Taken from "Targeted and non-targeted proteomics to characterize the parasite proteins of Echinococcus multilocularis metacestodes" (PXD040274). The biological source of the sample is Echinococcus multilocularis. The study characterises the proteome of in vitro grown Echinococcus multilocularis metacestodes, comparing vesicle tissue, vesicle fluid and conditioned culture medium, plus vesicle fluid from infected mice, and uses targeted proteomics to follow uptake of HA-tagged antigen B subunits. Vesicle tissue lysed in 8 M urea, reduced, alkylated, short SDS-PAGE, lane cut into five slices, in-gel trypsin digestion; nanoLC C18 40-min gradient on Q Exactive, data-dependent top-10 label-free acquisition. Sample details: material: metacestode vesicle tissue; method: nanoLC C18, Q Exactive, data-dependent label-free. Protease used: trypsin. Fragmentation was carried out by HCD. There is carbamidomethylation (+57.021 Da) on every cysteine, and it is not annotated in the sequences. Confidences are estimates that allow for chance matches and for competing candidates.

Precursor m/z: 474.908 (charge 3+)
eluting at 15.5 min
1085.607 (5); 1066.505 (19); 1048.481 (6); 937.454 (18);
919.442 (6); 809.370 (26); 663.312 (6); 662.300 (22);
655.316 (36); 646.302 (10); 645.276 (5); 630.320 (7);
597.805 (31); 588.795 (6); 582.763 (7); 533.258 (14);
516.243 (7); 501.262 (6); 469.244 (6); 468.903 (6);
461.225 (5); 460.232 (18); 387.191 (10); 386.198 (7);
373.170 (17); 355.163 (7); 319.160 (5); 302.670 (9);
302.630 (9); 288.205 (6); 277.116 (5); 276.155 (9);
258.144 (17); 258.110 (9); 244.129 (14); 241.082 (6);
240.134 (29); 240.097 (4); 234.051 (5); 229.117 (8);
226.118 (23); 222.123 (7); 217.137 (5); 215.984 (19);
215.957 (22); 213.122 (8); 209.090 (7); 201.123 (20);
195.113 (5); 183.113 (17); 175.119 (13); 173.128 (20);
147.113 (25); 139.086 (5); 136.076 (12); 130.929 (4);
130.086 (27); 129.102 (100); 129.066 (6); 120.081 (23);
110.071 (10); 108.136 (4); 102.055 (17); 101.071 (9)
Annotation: 147.113 y1, 276.155 y2, 533.258 y4, 662.300 y5, 809.370 y6, 937.454 y7, 1066.505 y8, 597.805 y9(2+), 655.316 y10(2+), 229.117 b2, 129.102 y1-H2O, 130.086 y1-NH3, 258.144 y2-H2O, 386.198 y3-H2O, 387.191 y3-NH3, 645.276 y5-NH3, 919.442 y7-H2O, 460.232 y7-H2O(2+), 1048.481 y8-H2O, 588.795 y9-H2O(2+), 201.123 a2, 468.903 parent-H2O(3+), 240.097 int. EQ-H2O, 244.129 int. DK, 258.110 int. EQ, 277.116 int. FE, 355.163 int. DKE-H2O, 373.170 int. DKE, 101.071 Q immonium, 102.055 E immonium, 120.081 F immonium
Interpretation: LDKEKFEEQEK (prob. 99%)
Modified residues: none
Elemental formula: C62H99N15O23
Calculated mass: 1421.7038 Da
Intensity explained: 63%
Backbone bonds with an ion: 9 of 10
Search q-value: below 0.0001
Organism: Echinococcus multilocularis